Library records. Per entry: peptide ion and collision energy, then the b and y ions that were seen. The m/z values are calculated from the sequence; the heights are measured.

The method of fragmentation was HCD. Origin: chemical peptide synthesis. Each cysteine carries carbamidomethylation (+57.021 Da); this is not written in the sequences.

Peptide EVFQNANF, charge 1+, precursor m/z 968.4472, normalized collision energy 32
[229.1183,100%] <b2>
[280.1292,42%] <y2>
[376.1867,39%] <b3>
[465.2092,15%] <y4>
[504.2453,30%] <b4>
[593.2678,13%] <y5>
[618.2882,16%] <b5>
[689.3253,42%] <b6>

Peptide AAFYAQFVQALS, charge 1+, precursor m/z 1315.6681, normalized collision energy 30
[290.1499,66%] <b3>
[453.2133,75%] <b4>
[524.2504,72%] <b5>
[652.3090,81%] <b6>
[792.4250,5%] <y7>
[799.3774,100%] <b7>
[898.4457,46%] <b8>
[1026.5044,18%] <b9>
[1097.5415,28%] <b10>

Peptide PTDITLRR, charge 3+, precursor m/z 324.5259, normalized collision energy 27
[175.1190,9%] <y1>
[199.1077,1%] <b2>
[273.1795,2%] <y4++>
[329.7216,39%] <y5++>
[387.2350,22%] <y6++>
[437.7589,100%] <y7++>
[444.3041,1%] <y3>
[545.3518,3%] <y4>

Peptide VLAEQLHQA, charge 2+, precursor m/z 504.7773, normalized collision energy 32
[213.1598,52%] <b2>
[218.1135,6%] <y2>
[284.1969,7%] <b3>
[355.1725,43%] <y3>
[413.2395,1%] <b4>
[455.2431,3%] <y8++>
[468.2565,13%] <y4>
[596.3151,19%] <y5>
[725.3577,24%] <y6>
[796.3948,100%] <y7>
[909.4789,19%] <y8>

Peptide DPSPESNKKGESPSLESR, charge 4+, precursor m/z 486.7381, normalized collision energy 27
[175.1190,11%] <y1>
[213.0870,33%] <b2>
[252.6425,13%] <y4++>
[262.1510,37%] <y2>
[300.1190,23%] <b3>
[344.6848,29%] <y6++>
[388.2009,4%] <y7++>
[391.1936,100%] <y3>
[397.1718,4%] <b4>
[451.8809,6%] <b13+++>
[480.8916,14%] <b14+++>
[481.2329,18%] <y9++>
[492.2433,25%] <b9++>
[504.2776,65%] <y4>
[526.2144,4%] <b5>
[548.9445,59%] <y15+++>
[577.9551,83%] <y16+++>
[591.3097,45%] <y5>
[610.3060,10%] <y17+++>
[628.7913,11%] <b12++>
[688.3624,8%] <y6>
[709.8654,7%] <y13++>
[720.8337,25%] <b14++>
[774.3867,6%] <y14++>
[775.3945,6%] <y7>

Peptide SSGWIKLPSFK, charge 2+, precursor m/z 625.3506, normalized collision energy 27
[147.1128,37%] <y1>
[175.0713,12%] <b2>
[232.0928,6%] <b3>
[294.1812,22%] <y2>
[381.2133,10%] <y3>
[416.7682,4%] <y7++>
[418.1721,59%] <b4>
[478.2660,77%] <y4>
[509.8078,28%] <y8++>
[531.2562,33%] <b5>
[538.3186,100%] <y9++>
[552.2979,1%] <b10++>
[581.8346,37%] <y10++>
[591.3501,51%] <y5>
[659.3511,7%] <b6>
[719.4450,95%] <y6>
[772.4352,45%] <b7>
[832.5291,92%] <y7>
[869.4880,4%] <b8>
[956.5200,14%] <b9>
[1018.6084,9%] <y8>
[1075.6299,17%] <y9>
[1103.5884,21%] <b10>

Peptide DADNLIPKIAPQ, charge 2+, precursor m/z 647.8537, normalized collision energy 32
[147.0764,8%] <y1>
[187.0713,14%] <b2>
[244.1292,68%] <y2>
[302.0983,12%] <b3>
[315.1663,15%] <y3>
[416.1412,24%] <b4>
[428.2504,2%] <y4>
[529.2253,62%] <b5>
[556.3453,4%] <y5>
[642.3093,12%] <b6>
[653.3981,100%] <y6>
[766.4822,29%] <y7>
[879.5662,4%] <y8>
[980.5411,4%] <b9>
[993.6091,3%] <y9>
[1051.5782,8%] <b10>
[1108.6361,1%] <y10>

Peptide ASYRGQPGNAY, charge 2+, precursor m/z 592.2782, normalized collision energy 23
[159.0764,1%] <b2>
[182.0812,13%] <y1>
[253.1183,17%] <y2>
[367.1612,2%] <y3>
[380.6905,1%] <b7++>
[409.2012,3%] <b8++>
[466.2227,35%] <b9++>
[478.2408,3%] <b4>
[501.7412,100%] <b10++>
[513.2436,1%] <y9++>
[521.2354,51%] <y5>
[535.2623,2%] <b5>
[663.3209,75%] <b6>
[817.3951,8%] <b8>
[931.4380,22%] <b9>
[1002.4752,12%] <b10>
[1025.4799,2%] <y9>

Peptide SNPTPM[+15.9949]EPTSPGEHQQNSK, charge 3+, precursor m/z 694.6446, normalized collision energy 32
[147.1128,3%] <y1>
[202.0822,32%] <b2>
[234.1448,3%] <y2>
[299.1350,6%] <b3>
[348.1878,4%] <y3>
[371.1855,7%] <y6++>
[400.1827,7%] <b4>
[476.2463,5%] <y4>
[512.7440,16%] <y9++>
[556.2599,10%] <y10++>
[604.3049,9%] <y5>
[606.7838,2%] <y11++>
[655.3102,36%] <y12++>
[719.8315,8%] <y13++>
[741.3638,9%] <y6>
[793.3492,11%] <y14++>
[841.8755,100%] <y15++>
[867.8730,1%] <b16++>
[892.3994,6%] <y16++>
[927.4279,4%] <y8>
[940.9258,16%] <y17++>
[1024.4806,27%] <y9>
[1111.5127,6%] <y10>
[1212.5603,3%] <y11>
[1309.6132,20%] <y12>
[1438.6558,4%] <y13>